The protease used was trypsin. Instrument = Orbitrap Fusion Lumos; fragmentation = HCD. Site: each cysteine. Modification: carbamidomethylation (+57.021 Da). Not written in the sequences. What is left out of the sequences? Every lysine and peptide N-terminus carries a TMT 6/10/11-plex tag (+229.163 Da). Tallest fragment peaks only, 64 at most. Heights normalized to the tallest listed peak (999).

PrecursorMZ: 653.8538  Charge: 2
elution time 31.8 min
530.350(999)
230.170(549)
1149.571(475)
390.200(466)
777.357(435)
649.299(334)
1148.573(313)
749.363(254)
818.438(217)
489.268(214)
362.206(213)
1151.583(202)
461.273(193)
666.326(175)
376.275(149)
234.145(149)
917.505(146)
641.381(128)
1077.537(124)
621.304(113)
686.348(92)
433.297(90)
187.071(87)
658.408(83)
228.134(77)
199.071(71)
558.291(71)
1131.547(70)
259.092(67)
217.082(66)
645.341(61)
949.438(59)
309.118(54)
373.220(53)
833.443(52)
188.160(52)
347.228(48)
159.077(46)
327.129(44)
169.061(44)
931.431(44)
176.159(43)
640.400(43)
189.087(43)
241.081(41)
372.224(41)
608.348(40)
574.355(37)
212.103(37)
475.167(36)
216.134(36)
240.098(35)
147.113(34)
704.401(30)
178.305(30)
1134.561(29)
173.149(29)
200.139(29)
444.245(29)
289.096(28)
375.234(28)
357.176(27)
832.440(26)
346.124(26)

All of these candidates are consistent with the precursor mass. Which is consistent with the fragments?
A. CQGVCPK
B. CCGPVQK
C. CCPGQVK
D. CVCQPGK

It is D, CVCQPGK.

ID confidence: firm
Peak assignments:
230.170  intact tag
289.096  internal CQ
362.206  a1+
376.275  y1+
390.200  b1+
433.297  y2+
461.273  a2+
489.268  b2+
530.350  y3+
621.304  a3+
640.400  y4-H2O+
641.381  y4-NH3+
645.341  prec-NH3++
649.299  b3+
658.408  y4+
749.363  a4+
777.357  b4+
818.438  y5+
917.505  y6+
931.431  b6+